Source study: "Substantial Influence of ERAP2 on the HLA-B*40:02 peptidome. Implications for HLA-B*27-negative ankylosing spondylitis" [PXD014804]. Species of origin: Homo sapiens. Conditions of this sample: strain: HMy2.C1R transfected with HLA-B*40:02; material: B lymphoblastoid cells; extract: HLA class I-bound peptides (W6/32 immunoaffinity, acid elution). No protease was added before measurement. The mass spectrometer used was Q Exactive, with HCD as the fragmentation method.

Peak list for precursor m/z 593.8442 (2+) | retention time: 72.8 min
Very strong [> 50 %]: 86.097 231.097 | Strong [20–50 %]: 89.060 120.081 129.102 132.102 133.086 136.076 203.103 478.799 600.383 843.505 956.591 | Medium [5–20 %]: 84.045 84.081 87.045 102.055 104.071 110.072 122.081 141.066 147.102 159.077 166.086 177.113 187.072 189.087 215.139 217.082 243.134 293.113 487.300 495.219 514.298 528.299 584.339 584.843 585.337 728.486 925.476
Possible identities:
- TELDKIRQAL: very high
Modified residues: none; Formula: C51H91N15O17; Theoretical neutral mass: 1185.6717 Da; Error: +1.8 ppm; Explained intensity: 59%; Cleavages seen: 6 of 9; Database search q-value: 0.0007; Source protein: Cytoplasmic dynein 1 heavy chain 1 (DYNC1H1, Q14204); Organism: Homo sapiens; Measured neutral mass: 1185.674 Da; Order taken from the database: T1-E2, R7-A9
Peak assignments: 84.045 -> imm E-H2O | 84.081 -> imm K-NH3 | 86.097 -> imm L/I | 102.055 -> imm E | 132.102 -> y1 | 203.103 -> a2 | 215.139 -> int. EL-CO | 231.097 -> b2 | 243.134 -> int. EL | 478.799 -> y8^2 | 487.300 -> y4 | 528.299 -> b9^2 | 584.843 -> precursor-H2O^2 | 585.337 -> precursor-NH3^2 | 600.383 -> y5 | 728.486 -> y6 | 843.505 -> y7 | 956.591 -> y8